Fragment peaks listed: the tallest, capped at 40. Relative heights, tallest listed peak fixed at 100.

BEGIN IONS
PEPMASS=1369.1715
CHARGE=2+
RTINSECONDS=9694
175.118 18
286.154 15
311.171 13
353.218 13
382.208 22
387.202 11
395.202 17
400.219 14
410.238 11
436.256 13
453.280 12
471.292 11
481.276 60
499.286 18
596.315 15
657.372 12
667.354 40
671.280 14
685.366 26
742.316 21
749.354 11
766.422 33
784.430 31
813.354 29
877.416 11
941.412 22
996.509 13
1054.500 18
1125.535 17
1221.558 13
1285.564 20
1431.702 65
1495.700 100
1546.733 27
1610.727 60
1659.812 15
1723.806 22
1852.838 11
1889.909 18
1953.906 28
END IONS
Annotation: 175.118: y(1); 286.154: internal VW; 382.208: b(5)-H2O; 387.202: internal TVW; 395.202: y(3); 400.219: b(5); 471.292: a(6); 481.276: b(6)-H2O; 499.286: b(6); 657.372: a(7); 667.354: b(7)-H2O; 671.280: y(5); 685.366: b(7); 742.316: y(6); 749.354: y(7)-CH4SO; 766.422: b(8)-H2O; 784.430: b(8); 813.354: y(7); 877.416: y(8)-CH4SO; 941.412: y(8); 996.509: b(10)-H2O; 1054.500: y(9); 1125.535: y(10); 1221.558: y(11)-CH4SO; 1285.564: y(11); 1431.702: y(13)-CH4SO; 1495.700: y(13); 1546.733: y(14)-CH4SO; 1610.727: y(14); 1659.812: y(15)-CH4SO; 1723.806: y(15); 1852.838: y(16); 1889.909: y(17)-CH4SO; 1953.906: y(17)
Sequence: GLGATVWVTEIDPIC(+57.02)ALQAAM(+15.99)EGYR
Estimated confidence: firm, 99%
Other possibilities: none found
Modifications: carbamidomethylation on C15 and oxidation on M21 | Elemental formula: C120H189N31O38S2 | Calculated mass: 2736.3251 Da | Mass error: +1.2 ppm | Matched intensity: 92% | Precursor neutral mass: 2736.328 Da | Stretches of unproven order: G1-T5, P13-I14, M21-E22, G23-Y24

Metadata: Recorded for this sample: organism: microbial mat metagenome (Epsilon- and Gammaproteobacteria); material: filamentous microbial biofilm; setting: shallow-water marine gas vent, about 3 m depth; extract: total protein, Laemmli buffer and urea, in-gel trypsin digest; method: label-free nanoLC-MS/MS, C18, Q Exactive HF, data-dependent acquisition. The proteins had been digested by trypsin.